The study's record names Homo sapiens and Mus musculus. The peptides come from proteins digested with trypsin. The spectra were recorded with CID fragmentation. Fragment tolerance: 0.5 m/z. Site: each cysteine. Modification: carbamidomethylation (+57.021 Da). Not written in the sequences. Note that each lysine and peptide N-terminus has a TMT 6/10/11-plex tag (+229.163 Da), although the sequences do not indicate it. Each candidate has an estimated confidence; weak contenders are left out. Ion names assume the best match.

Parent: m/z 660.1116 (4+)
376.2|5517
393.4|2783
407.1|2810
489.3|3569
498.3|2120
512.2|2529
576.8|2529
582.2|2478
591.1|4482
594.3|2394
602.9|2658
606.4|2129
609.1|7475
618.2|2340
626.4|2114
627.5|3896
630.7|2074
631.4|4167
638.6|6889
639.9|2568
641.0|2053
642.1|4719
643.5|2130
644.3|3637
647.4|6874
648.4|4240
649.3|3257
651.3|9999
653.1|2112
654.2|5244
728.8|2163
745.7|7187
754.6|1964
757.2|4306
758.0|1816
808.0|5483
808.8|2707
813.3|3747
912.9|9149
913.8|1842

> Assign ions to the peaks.
376.2,y1
489.3,y2
647.4,y9²⁺
757.2,y11²⁺
808.0,y12²⁺
576.8,y13³⁺
912.9,y14²⁺
609.1,y14³⁺
582.2,b3
653.1,b4
813.3,b5
407.1,b5²⁺
512.2,b7²⁺
728.8,y10²⁺ or y17³⁺

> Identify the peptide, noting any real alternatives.
* SHQACPITGYPTEVQHLIK - 99%